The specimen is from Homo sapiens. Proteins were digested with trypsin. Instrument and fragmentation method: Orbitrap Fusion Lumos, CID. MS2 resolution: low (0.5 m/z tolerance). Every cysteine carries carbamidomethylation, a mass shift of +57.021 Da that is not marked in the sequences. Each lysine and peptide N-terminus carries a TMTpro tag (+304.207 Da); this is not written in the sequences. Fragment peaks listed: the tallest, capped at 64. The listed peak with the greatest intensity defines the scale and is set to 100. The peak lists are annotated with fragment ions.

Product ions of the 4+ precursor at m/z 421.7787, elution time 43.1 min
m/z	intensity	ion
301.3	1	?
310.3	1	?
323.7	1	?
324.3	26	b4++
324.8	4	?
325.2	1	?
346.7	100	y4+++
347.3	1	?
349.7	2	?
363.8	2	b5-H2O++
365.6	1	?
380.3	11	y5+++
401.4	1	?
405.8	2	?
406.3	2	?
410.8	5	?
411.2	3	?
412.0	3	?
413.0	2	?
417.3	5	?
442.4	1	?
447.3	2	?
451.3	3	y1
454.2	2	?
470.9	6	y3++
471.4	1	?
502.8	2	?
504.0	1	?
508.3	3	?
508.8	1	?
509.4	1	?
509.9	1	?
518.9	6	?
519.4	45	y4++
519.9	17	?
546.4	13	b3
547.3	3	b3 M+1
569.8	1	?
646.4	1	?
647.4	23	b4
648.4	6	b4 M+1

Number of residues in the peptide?
The peptide is 8 residues long.

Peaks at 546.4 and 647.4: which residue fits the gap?
The spacing of 101.0 matches threonine (T), whose residue mass is 101.0.

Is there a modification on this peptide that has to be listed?
Negative.

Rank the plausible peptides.
AAVTPGKK (very high)

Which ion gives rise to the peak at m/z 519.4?
The ion observed at m/z 519.4 is y4++. It represents the last 4 residues (PGKK), charge 2+.

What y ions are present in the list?
y1, y3, y4 and y5.

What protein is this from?
Nucleolin (NCL, P19338), residues 81 to 88.